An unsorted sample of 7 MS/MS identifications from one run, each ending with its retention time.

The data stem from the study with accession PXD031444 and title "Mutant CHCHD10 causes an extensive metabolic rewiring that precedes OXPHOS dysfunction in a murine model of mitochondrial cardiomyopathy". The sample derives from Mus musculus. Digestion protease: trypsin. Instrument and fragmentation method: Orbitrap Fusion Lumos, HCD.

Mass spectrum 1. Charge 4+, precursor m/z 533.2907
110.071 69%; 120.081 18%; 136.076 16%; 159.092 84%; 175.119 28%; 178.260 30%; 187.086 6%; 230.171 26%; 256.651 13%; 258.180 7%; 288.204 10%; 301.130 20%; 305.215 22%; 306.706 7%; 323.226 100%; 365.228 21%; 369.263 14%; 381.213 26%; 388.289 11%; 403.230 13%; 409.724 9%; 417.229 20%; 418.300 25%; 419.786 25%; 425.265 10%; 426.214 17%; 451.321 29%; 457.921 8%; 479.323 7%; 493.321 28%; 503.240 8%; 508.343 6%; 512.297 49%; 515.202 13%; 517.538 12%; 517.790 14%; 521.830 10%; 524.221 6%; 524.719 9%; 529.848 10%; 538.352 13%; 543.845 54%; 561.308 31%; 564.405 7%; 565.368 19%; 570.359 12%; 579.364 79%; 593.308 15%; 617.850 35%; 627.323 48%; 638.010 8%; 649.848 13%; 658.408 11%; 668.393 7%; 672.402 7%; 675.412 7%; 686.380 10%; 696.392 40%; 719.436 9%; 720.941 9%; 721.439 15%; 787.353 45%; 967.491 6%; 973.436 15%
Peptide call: (+304.21)-K(+304.21)TFTAWC(+57.02)N(+0.98)SHLR
Posterior probability: 0.99
Peak identities:
- 110.071: H immonium
- 120.081: F immonium
- 159.092: W immonium
- 175.119: y1
- 256.651: y4^2
- 288.204: y2
- 305.215: whole tag
- 369.263: b1^2
- 419.786: b2^2
- 425.265: y3
- 493.321: b3^2
- 512.297: y4
- 543.845: b4^2
- 570.359: b5-H2O^2
- 579.364: b5^2
- 627.323: y5
- 672.402: b6^2
- 787.353: y6
- 973.436: y7
Recorded at 47.5 min

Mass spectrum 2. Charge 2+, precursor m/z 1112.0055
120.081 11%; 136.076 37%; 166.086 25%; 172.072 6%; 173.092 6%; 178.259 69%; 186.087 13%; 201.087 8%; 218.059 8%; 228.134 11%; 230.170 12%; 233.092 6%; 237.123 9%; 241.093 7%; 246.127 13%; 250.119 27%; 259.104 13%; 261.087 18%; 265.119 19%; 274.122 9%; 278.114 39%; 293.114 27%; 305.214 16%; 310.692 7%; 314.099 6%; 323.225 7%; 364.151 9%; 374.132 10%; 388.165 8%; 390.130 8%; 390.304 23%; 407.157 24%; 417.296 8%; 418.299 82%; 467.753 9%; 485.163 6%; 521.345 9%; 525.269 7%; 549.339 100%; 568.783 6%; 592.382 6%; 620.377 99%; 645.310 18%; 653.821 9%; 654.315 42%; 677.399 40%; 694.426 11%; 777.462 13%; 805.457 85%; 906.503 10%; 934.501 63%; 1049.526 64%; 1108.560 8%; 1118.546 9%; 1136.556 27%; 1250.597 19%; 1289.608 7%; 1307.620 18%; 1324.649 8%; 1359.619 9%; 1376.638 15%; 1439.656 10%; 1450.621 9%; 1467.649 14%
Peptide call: (+304.21)-LMAGQEDSNGC(+57.02)INYEAF
Posterior probability: 0.99
Peak identities:
- 120.081: F immonium
- 136.076: Y immonium
- 166.086: y1
- 172.072: internal NG
- 173.092: internal EA-CO
- 186.087: internal GQ
- 201.087: internal EA
- 218.059: internal GC(+57.02)
- 228.134: internal IN
- 237.123: y2
- 241.093: internal SNG-H2O
- 246.127: internal C(+57.02)I-CO
- 250.119: internal NY-CO
- 259.104: internal SNG
- 265.119: internal YE-CO
- 274.122: internal C(+57.02)I
- 278.114: internal NY
- 293.114: internal YE
- 305.214: whole tag
- 364.151: internal YEA
- 374.132: internal DSNG
- 388.165: internal C(+57.02)IN
- 390.304: a1
- 407.157: internal NYE
- 418.299: b1
- 521.345: a2
- 549.339: b2
- 592.382: a3
- 620.377: b3
- 677.399: b4
- 777.462: a5
- 805.457: b5
- 906.503: a6
- 934.501: b6
- 1049.526: b7
- 1108.560: a8
- 1118.546: b8-H2O
- 1136.556: b8
- 1250.597: b9
- 1289.608: b10-H2O
- 1307.620: b10
- 1439.656: a11
- 1450.621: b11-NH3
- 1467.649: b11
Recorded at 78.3 min

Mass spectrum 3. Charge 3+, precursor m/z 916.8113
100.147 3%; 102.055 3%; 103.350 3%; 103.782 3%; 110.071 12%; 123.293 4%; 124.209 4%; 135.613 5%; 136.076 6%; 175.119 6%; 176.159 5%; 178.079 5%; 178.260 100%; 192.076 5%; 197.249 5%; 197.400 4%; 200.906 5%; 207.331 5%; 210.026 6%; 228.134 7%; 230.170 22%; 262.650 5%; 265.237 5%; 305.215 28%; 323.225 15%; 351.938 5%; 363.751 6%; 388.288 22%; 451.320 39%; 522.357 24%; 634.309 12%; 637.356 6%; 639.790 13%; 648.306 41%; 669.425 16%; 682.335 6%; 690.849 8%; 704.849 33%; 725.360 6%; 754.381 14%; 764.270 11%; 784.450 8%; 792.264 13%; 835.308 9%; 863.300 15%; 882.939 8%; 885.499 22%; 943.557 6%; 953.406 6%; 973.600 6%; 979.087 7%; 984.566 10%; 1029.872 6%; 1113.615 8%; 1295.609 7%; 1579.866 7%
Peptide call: C(+57.02)SYDEHAK(+304.21)LVQEVTDFAK(+304.21)
Posterior probability: 0.99
Peak identities:
- 102.055: E immonium
- 110.071: H immonium
- 136.076: Y immonium
- 228.134: internal VQ
- 305.215: whole tag
- 451.320: y1
- 522.357: y2
- 639.790: b8-NH3^2
- 648.306: b8^2
- 669.425: y3
- 704.849: b9^2
- 754.381: b10^2
- 764.270: a6
- 784.450: y4
- 792.264: b6
- 835.308: a7
- 863.300: b7
- 882.939: b12^2
- 885.499: y5
- 943.557: y11^2
- 979.087: y12^2
- 984.566: y6
- 1113.615: y7
- 1295.609: b8
Recorded at 66.9 min

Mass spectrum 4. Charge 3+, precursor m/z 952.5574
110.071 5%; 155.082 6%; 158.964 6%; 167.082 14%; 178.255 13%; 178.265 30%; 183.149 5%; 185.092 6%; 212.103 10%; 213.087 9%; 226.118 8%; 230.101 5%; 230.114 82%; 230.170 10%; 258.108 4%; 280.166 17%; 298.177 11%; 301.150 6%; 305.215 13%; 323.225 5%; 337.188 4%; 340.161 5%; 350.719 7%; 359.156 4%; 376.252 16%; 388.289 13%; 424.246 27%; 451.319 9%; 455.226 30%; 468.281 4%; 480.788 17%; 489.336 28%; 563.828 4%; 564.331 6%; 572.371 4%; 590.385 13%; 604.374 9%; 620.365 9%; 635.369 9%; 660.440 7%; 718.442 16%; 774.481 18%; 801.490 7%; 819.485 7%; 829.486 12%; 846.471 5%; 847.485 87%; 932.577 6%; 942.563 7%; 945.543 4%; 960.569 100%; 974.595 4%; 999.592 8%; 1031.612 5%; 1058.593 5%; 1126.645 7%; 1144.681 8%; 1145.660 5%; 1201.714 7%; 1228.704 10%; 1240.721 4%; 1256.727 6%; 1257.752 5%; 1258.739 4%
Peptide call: (+304.21)-AITQELPSLLGSIGLGK(+304.21)NPGAPN
Posterior probability: 0.99
Peak identities:
- 155.082: internal PG
- 167.082: internal PS-H2O
- 185.092: internal PS
- 212.103: y2-H2O
- 213.087: y2-NH3
- 226.118: internal PGA
- 230.114: y2
- 258.108: internal QE
- 280.166: internal LPS-H2O
- 298.177: internal LPS
- 301.150: y3
- 305.215: whole tag
- 340.161: y4-H2O
- 359.156: internal TQE
- 376.252: b1
- 455.226: y5
- 468.281: internal PSLLG
- 489.336: b2
- 572.371: b3-H2O
- 590.385: b3
- 604.374: internal GK(+304.21)N
- 660.440: internal GLGK(+304.21)
- 718.442: b4
- 819.485: a5
- 847.485: b5
- 932.577: a6
- 942.563: b6-H2O
- 960.569: b6
- 1058.593: y8
- 1126.645: b8-H2O
- 1228.704: y10
Recorded at 113.4 min

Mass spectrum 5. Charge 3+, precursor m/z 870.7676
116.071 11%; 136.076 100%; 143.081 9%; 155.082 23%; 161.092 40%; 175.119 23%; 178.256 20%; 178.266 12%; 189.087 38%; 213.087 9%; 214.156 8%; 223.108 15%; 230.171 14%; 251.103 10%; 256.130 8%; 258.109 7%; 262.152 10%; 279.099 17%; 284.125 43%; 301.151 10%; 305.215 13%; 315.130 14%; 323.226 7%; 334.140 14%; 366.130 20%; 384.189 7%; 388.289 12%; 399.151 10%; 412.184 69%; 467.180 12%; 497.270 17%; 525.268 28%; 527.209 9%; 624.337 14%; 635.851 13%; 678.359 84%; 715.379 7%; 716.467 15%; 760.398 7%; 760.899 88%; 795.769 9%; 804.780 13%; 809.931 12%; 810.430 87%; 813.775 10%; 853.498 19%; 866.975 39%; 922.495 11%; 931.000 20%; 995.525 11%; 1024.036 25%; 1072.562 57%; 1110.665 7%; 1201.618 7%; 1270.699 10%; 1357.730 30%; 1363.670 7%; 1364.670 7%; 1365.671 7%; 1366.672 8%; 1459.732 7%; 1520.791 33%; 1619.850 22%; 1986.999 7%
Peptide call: TSYDPGEQIVYSC(+57.02)K(+304.21)PGYVSR
Posterior probability: 0.99
Peak identities:
- 136.076: Y immonium
- 155.082: internal PG
- 161.092: a2
- 175.119: y1
- 189.087: b2
- 213.087: internal DP
- 223.108: internal SY-CO
- 251.103: internal SY
- 258.109: internal EQ
- 262.152: y2
- 279.099: internal YD
- 284.125: internal PGE
- 305.215: whole tag
- 315.130: internal GEQ
- 334.140: b3-H2O
- 366.130: internal SYD
- 399.151: internal DPGE
- 412.184: internal PGEQ
- 467.180: b4
- 525.268: internal PGEQI
- 624.337: internal PGEQIV
- 635.851: y8^2
- 678.359: y6
- 760.899: y10^2
- 810.430: y11^2
- 866.975: y12^2
- 922.495: y13-NH3^2
- 931.000: y13^2
- 995.525: y14^2
- 1024.036: y15^2
- 1072.562: y16^2
- 1110.665: y7
- 1270.699: y8
- 1357.730: y9
- 1520.791: y10
- 1619.850: y11
Recorded at 47.2 min

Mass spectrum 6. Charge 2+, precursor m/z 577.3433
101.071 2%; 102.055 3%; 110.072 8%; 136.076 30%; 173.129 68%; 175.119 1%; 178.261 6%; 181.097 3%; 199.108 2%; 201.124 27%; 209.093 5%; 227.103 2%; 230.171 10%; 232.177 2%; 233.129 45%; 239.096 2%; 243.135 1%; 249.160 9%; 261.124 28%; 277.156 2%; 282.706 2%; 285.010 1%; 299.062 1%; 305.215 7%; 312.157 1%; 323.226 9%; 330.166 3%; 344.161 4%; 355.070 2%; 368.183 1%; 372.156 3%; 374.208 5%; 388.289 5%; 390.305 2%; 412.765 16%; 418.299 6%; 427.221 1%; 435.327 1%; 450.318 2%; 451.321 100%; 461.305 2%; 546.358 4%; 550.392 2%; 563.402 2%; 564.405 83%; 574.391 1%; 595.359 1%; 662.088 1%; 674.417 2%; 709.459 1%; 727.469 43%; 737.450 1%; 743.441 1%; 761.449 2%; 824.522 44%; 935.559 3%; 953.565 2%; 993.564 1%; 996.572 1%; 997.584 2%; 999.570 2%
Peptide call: SIEPYLK(+304.21)
Posterior probability: 0.98
Peak identities:
- 102.055: E immonium
- 136.076: Y immonium
- 173.129: a2
- 199.108: internal EP-CO
- 201.124: b2
- 209.093: internal EP-H2O
- 227.103: internal EP
- 233.129: internal PY-CO
- 243.135: internal IE
- 249.160: internal YL-CO
- 261.124: internal PY
- 277.156: internal YL
- 305.215: whole tag
- 312.157: b3-H2O
- 330.166: b3
- 374.208: internal PYL
- 412.765: y4^2
- 427.221: b4
- 451.321: y1
- 564.405: y2
- 709.459: y3-H2O
- 727.469: y3
- 824.522: y4
- 935.559: y5-H2O
- 953.565: y5
Recorded at 42.5 min

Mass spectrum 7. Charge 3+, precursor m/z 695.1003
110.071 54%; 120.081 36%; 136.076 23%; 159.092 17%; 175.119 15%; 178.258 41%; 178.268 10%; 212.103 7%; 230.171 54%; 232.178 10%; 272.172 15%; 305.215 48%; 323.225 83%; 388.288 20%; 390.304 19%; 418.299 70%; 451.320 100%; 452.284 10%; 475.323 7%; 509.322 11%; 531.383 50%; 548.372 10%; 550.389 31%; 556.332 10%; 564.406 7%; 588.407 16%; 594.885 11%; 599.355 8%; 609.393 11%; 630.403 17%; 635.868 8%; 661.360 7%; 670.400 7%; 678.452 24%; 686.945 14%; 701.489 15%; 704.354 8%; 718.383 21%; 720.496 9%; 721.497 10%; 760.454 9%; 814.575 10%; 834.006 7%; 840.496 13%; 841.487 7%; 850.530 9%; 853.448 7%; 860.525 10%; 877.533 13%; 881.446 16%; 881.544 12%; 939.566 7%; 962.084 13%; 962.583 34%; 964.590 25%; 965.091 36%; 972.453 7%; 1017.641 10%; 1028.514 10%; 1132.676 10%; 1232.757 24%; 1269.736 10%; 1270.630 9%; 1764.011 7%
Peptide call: (+304.21)-VLLALHDRAPQ(+0.98)LK(+304.21)
Posterior probability: 0.90
Peak identities:
- 110.071: H immonium
- 305.215: whole tag
- 451.320: y1
- 509.322: y6^2
- 564.406: y2
- 701.489: b4
- 760.454: b11^2
- 814.575: b5
- 1017.641: y6
- 1132.676: y7
- 1269.736: y8
Recorded at 79.5 min